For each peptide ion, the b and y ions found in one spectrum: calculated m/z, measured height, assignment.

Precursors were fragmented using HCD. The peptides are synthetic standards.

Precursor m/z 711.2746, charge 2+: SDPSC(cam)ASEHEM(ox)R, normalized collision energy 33
* 175.1190 -> 35 y1
* 203.0663 -> 28 b2
* 300.1190 -> 15 b3
* 322.1544 -> 61 y2
* 387.1510 -> 16 b4
* 451.1969 -> 40 y3
* 518.2028 -> 70 y8^2+
* 547.1817 -> 16 b5
* 561.7188 -> 87 y9^2+
* 588.2559 -> 79 y4
* 610.2452 -> 1000 y10^2+
* 618.2188 -> 29 b6
* 667.7586 -> 33 y11^2+
* 717.2985 -> 30 y5
* 804.3305 -> 121 y6
* 875.3676 -> 111 y7
* 1035.3982 -> 83 y8
* 1100.3949 -> 22 b10
* 1122.4303 -> 77 y9
* 1219.4830 -> 40 y10

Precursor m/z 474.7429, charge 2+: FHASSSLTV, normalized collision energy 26
* 110.0706 -> 21 imm H
* 118.0863 -> 538 y1
* 219.1339 -> 1000 y2
* 285.1346 -> 292 b2
* 332.2180 -> 18 y3
* 356.1717 -> 123 b3
* 365.6796 -> 35 b7^2+
* 416.2034 -> 315 b8^2+
* 530.2358 -> 81 b5
* 617.2678 -> 399 b6
* 730.3519 -> 933 b7
* 831.3995 -> 472 b8

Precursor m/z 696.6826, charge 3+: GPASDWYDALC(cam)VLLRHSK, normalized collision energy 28
* 147.1128 -> 85 y1
* 155.0815 -> 451 b2
* 226.1186 -> 303 b3
* 234.1448 -> 48 y2
* 313.1506 -> 89 b4
* 371.2037 -> 64 y3
* 428.1776 -> 98 b5
* 527.3049 -> 56 y4
* 563.3317 -> 20 y9^2+
* 598.8502 -> 86 y10^2+
* 640.3889 -> 37 y5
* 656.3637 -> 153 y11^2+
* 737.8954 -> 360 y12^2+
* 753.4730 -> 26 y6
* 830.9351 -> 474 y13^2+
* 852.5414 -> 25 y7
* 859.4219 -> 21 b15^2+
* 888.4485 -> 529 y14^2+
* 931.9645 -> 1000 y15^2+
* 967.4831 -> 840 y16^2+
* 1012.5720 -> 53 y8

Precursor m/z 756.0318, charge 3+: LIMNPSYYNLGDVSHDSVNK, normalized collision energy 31
* 147.1128 -> 187 y1
* 227.1754 -> 573 b2
* 261.1557 -> 231 y2
* 358.2159 -> 43 b3
* 447.2562 -> 124 y4
* 472.2588 -> 56 b4
* 562.2831 -> 112 y5
* 642.8126 -> 44 y12^2+
* 699.3420 -> 108 y6
* 724.3442 -> 184 y13^2+
* 786.3741 -> 227 y7
* 805.8759 -> 155 y14^2+
* 849.3919 -> 109 y15^2+
* 885.4424 -> 195 y8
* 897.9183 -> 1000 y16^2+
* 954.9398 -> 147 y17^2+
* 1000.4694 -> 56 y9
* 1057.4908 -> 375 y10
* 1170.5750 -> 130 y11
* 1284.6179 -> 185 y12
* 1447.6812 -> 101 y13

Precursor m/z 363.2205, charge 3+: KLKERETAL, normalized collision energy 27
* 132.1019 -> 634 y1
* 203.1390 -> 76 y2
* 242.1863 -> 47 b2
* 304.1867 -> 58 y3
* 392.7374 -> 73 b6^2+
* 443.2613 -> 178 b7^2+
* 478.7798 -> 1000 b8^2+
* 480.2797 -> 45 y8^2+
* 718.3730 -> 64 y6

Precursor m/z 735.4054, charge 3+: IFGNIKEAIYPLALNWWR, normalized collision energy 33
* 175.1190 -> 174 y1
* 261.1598 -> 112 b2
* 361.1983 -> 99 y2
* 432.2242 -> 106 b4
* 528.2929 -> 322 y8^2+
* 545.3082 -> 73 b5
* 547.2776 -> 117 y3
* 609.8246 -> 59 y9^2+
* 623.8452 -> 92 b11^2+
* 661.3205 -> 341 y4
* 774.4045 -> 422 y5
* 802.4457 -> 53 b7
* 845.4417 -> 796 y6
* 873.4828 -> 293 b8
* 958.5258 -> 364 y7
* 986.5670 -> 328 b9
* 1055.5785 -> 1000 y8
* 1149.6302 -> 277 b10
* 1218.6418 -> 112 y9

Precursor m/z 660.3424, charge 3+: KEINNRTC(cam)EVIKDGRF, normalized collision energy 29
* 166.0863 -> 69 y1
* 258.1448 -> 84 b2
* 311.6690 -> 65 y5^2+
* 371.2289 -> 86 b3
* 379.2088 -> 596 y3
* 417.7452 -> 29 y7^2+
* 494.2358 -> 169 y4
* 573.2720 -> 240 b9^2+
* 622.3307 -> 293 y5
* 622.8062 -> 286 b10^2+
* 679.3483 -> 225 b11^2+
* 735.4148 -> 250 y6
* 743.3958 -> 73 b12^2+
* 747.8777 -> 67 y12^2+
* 800.9092 -> 422 b13^2+
* 804.8992 -> 334 y13^2+
* 834.4832 -> 115 y7
* 861.4412 -> 875 y14^2+
* 925.9625 -> 1000 y15^2+
* 963.5258 -> 51 y8
* 1145.5367 -> 44 b9

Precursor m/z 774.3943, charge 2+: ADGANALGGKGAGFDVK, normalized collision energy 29
* 147.1128 -> 279 y1
* 187.0713 -> 51 b2
* 244.0928 -> 269 b3
* 246.1812 -> 693 y2
* 315.1299 -> 97 b4
* 361.2082 -> 110 y3
* 428.2196 -> 22 b10^2+
* 429.1729 -> 161 b5
* 468.2509 -> 16 y10^2+
* 500.2100 -> 277 b6
* 508.2766 -> 45 y4
* 524.7929 -> 53 y11^2+
* 560.3115 -> 77 y12^2+
* 565.2980 -> 158 y5
* 594.2938 -> 5 b14^2+
* 613.2940 -> 109 b7
* 617.3329 -> 199 y13^2+
* 636.3351 -> 69 y6
* 651.8073 -> 79 b15^2+
* 652.8515 -> 60 y14^2+
* 670.3155 -> 22 b8
* 681.3622 -> 467 y15^2+
* 693.3566 -> 371 y7
* 701.3415 -> 13 b16^2+
* 727.3369 -> 20 b9
* 738.8757 -> 79 y16^2+
* 821.4516 -> 70 y8
* 855.4319 -> 43 b10
* 878.4730 -> 203 y9
* 912.4534 -> 39 b11
* 935.4945 -> 1000 y10
* 983.4905 -> 59 b12
* 1040.5120 -> 11 b13
* 1048.5786 -> 457 y11
* 1119.6157 -> 207 y12
* 1187.5803 -> 21 b14
* 1233.6586 -> 137 y13
* 1302.6073 -> 304 b15
* 1304.6957 -> 9 y14
* 1361.7172 -> 15 y15
* 1401.6757 -> 57 b16

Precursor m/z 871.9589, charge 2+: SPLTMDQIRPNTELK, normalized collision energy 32
* 147.1128 -> 841 y1
* 185.0921 -> 1000 b2
* 260.1969 -> 989 y2
* 298.1761 -> 633 b3
* 399.2238 -> 575 b4
* 645.2913 -> 333 b6
* 701.3828 -> 514 y6
* 723.3745 -> 460 y12^2+
* 742.3641 -> 185 b13^2+
* 828.4429 -> 542 y14^2+
* 857.4839 -> 723 y7
* 970.5680 -> 355 y8
* 1042.5350 -> 469 b9
* 1098.6266 -> 587 y9
* 1213.6536 -> 821 y10
* 1344.6940 -> 577 y11
* 1445.7417 -> 586 y12
* 1483.7209 -> 431 b13

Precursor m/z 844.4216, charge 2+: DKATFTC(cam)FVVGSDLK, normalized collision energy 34
* 147.1128 -> 505 y1
* 244.1292 -> 557 b2
* 260.1969 -> 777 y2
* 315.1663 -> 566 b3
* 375.2238 -> 136 y3
* 416.2140 -> 218 b4
* 462.2558 -> 188 y4
* 512.7603 -> 19 y9^2+
* 519.2773 -> 1000 y5
* 563.2824 -> 117 b5
* 563.2841 -> 117 y10^2+
* 618.3457 -> 701 y6
* 664.3301 -> 60 b6
* 717.4141 -> 261 y7
* 786.9081 -> 61 y14^2+
* 824.3607 -> 41 b7
* 864.4825 -> 175 y8
* 971.4291 -> 67 b8
* 1024.5132 -> 211 y9
* 1070.4976 -> 70 b9
* 1125.5609 -> 288 y10
* 1169.5659 -> 17 b10
* 1272.6293 -> 186 y11
* 1373.6770 -> 128 y12
* 1428.6464 -> 23 b13
* 1444.7141 -> 77 y13